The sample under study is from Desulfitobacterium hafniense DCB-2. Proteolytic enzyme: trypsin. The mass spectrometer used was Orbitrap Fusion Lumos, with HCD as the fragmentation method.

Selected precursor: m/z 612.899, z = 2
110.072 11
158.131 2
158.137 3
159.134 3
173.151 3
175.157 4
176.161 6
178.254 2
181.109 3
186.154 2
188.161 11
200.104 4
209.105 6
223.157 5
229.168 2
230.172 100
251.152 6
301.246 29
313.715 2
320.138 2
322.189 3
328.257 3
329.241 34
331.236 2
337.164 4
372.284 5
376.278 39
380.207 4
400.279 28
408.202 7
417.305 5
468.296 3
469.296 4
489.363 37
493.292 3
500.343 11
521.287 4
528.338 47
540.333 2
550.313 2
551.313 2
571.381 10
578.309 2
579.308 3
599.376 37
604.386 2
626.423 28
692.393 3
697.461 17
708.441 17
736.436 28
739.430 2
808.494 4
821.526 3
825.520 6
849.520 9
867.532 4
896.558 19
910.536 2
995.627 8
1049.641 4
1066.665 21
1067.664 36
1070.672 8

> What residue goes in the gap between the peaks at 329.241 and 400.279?
Delta = 71.038; match: alanine (A) (residue mass 71.037).

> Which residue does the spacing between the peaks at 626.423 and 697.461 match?
Gap of 71.038 observed, consistent with residue mass 71.037 for alanine (A).

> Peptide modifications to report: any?
Yes. Present: a TMT 6/10/11-plex tag on the N-terminus and a TMT 6/10/11-plex tag on K7.

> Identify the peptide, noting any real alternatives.
1. (+229.16)-VAQAHLK(+229.16) (0.99)

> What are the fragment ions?
376.28 [y1], 489.36 [y2], 626.42 [y3], 697.46 [y4], 825.52 [y5], 896.56 [y6], 329.24 [b1], 400.28 [b2], 528.34 [b3], 599.38 [b4], 736.44 [b5], 849.52 [b6], 808.49 [y5-NH3], 301.25 [a1], 372.28 [a2], 500.34 [a3], 571.38 [a4], 708.44 [a5], 821.53 [a6], 604.39 [prec-NH3²⁺], 181.11 [internal-AH-CO], 200.10 [internal-AQ], 209.11 [internal-AH], 223.16 [internal-HL-CO], 251.15 [internal-HL], 322.19 [internal-AHL], 337.16 [internal-QAH], 408.20 [internal-AQAH], 110.07 [H immonium], 230.17 [intact tag]